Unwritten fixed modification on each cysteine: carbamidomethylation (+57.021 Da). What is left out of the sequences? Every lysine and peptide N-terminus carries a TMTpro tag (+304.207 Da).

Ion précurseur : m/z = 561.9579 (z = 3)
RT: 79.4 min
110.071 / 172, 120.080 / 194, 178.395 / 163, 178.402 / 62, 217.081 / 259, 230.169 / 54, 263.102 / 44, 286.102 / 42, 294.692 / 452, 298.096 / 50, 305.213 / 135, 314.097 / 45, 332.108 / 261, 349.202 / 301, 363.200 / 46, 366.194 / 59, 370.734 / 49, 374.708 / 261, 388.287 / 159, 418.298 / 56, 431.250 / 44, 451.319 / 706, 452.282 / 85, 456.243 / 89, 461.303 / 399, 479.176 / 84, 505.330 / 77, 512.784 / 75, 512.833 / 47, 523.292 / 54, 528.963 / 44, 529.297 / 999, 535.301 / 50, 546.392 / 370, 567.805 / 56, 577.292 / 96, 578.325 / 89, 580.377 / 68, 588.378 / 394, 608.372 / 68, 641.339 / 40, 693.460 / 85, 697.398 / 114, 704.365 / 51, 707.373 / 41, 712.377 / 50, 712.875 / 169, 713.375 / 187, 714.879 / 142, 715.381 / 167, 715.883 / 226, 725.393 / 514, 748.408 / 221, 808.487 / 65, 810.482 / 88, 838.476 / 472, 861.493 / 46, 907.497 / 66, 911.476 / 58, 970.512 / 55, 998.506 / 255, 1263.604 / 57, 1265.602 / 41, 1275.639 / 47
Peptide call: FGS[Phospho]FLCHK
Estimated confidence: near certain
Other contenders: none in contention
PTMs: phosphorylation on S3 | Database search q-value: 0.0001 | From protein: Zinc finger protein 318 (ZNF318, Q5VUA4) | Protein positions: 470-477 | Taxon: Homo sapiens | Precursor neutral mass: 1682.852 Da | Residues whose order the peaks leave open: G2-F4
Assignments: 451.319 y1+, 588.378 y2+, 294.692 y2++, 748.408 y3+, 374.708 y3++, 861.493 y4+, 431.250 y4++, 452.282 b1+, 366.194 y3-NH3++, 567.805 y7-H3PO4++, 578.325 b3-H3PO4+, 725.393 b4-H3PO4+, 838.476 b5-H3PO4+, 998.506 b6-H3PO4+, 529.297 precursor-H3PO4+++, 298.096 int. CH, 110.071 immonium H, 120.080 immonium F, 305.213 intact tag

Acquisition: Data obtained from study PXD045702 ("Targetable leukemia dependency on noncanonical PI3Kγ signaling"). Organism of origin: Homo sapiens. Sample details: extract: phosphopeptide enrichment (Fe-NTA). Proteins were digested with trypsin. Recorded with HCD fragmentation (instrument: Orbitrap Fusion Lumos).